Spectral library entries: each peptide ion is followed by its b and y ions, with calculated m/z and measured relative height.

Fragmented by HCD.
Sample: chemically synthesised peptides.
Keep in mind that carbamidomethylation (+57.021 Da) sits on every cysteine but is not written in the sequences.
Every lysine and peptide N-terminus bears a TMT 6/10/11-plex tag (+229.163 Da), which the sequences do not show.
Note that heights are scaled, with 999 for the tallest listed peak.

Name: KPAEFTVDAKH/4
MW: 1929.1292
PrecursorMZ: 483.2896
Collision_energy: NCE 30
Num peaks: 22
156.077 430 y1
257.171 70 y2 2+
292.690 260 y3 2+
294.218 140 b1 2+
350.203 90 y4 2+
378.263 20 b3 2+
399.737 30 y5 2+
442.784 200 b4 2+
450.261 10 y6 2+
513.335 80 y2
516.318 210 b5 2+
523.795 20 y7 2+
566.842 330 b6 2+
584.372 70 y3
587.428 20 b1
592.361 999 b10 3+
616.376 80 b7 2+
672.361 50 y10 2+
673.890 410 b8 2+
699.399 130 y4
709.408 90 b9 2+
798.467 20 y5

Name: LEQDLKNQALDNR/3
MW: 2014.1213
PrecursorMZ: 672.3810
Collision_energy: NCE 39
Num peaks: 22
175.119 160 y1
289.162 999 y2
343.254 110 b1
404.189 30 y3
472.297 100 b2
517.273 20 y4
588.310 30 y5
593.366 70 b6 2+
594.338 20 y8 2+
600.355 40 b3
650.387 60 b7 2+
650.880 150 y9 2+
714.417 80 b8 2+
715.382 180 b4
749.935 50 b9 2+
772.423 20 y11 2+
806.477 20 b10 2+
828.466 30 b5
830.411 30 y7
836.944 20 y12 2+
863.991 120 b11 2+
921.012 40 b12 2+

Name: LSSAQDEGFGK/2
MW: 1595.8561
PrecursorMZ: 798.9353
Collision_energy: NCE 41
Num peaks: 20
343.254 999 b1
376.276 470 y1
430.286 619 b2
433.297 799 y2
517.318 709 b3
580.366 320 y3
588.355 420 b4
637.387 789 y4
716.414 300 b5
766.430 689 y5
831.441 909 b6
881.457 320 y6
960.484 230 b7
1009.515 130 y7
1017.505 210 b8
1080.552 120 y8
1164.573 90 b9
1167.584 120 y9
1221.595 50 b10
1254.616 240 y10

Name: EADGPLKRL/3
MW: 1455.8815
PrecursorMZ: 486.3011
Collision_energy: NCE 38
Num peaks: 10
132.102 10 y1
288.203 10 y2
359.213 10 b1
428.303 20 y5 2+
430.250 100 b2
456.813 999 y6 2+
514.327 40 y7 2+
545.277 549 b3
585.350 70 b7 2+
602.298 180 b4